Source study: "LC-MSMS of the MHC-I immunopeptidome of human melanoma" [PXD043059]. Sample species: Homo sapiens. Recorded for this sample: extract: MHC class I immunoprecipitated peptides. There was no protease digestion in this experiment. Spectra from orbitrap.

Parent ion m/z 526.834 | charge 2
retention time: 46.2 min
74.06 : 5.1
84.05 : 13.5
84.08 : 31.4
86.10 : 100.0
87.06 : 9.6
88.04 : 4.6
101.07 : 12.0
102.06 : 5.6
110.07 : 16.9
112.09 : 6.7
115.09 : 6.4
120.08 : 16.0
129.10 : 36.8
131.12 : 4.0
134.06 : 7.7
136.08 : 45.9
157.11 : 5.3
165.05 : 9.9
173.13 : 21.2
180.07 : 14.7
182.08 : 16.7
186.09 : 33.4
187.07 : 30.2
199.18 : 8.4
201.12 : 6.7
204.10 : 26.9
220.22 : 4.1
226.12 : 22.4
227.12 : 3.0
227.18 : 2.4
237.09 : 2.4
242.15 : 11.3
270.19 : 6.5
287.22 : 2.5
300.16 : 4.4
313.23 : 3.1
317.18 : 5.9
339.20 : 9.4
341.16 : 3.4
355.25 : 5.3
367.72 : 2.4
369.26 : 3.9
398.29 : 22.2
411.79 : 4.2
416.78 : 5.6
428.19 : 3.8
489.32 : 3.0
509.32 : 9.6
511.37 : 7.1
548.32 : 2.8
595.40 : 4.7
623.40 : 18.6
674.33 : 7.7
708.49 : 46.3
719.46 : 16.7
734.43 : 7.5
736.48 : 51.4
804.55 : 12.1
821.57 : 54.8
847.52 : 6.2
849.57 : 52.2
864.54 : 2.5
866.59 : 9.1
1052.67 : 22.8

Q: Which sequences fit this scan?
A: RLKPQLLQG
Match probability: 99%

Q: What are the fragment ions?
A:
Imm-Q-NH3	84.05
Imm-K-NH3	84.08
Imm-L/I	86.10
Imm-Q	101.07
Imm-R-NH3	112.09
y2-H2O	186.09
y2-NH3	187.07
y2	204.10
b2	270.19
y3-NH3	300.16
y3	317.18
int. PQL	339.20
b3	398.29
b7-NH3++	416.78
b8++	489.32
a5	595.40
b5	623.40
a6	708.49
b6-NH3	719.46
b6	736.48
a7	821.57
b7	849.57
prec	1052.67

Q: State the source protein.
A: ATP-dependent RNA helicase DDX19A (DDX19A, Q9NUU7), residues 97 to 105 (other genes whose proteins hold it: 1).

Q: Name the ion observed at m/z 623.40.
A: The m/z 623.40 peak is b5, meaning the first 5 residues (RLKPQ), charge 1+.

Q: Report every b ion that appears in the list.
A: b2, b3, b5, b6, b7 and b8.

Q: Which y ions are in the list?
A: y2 and y3.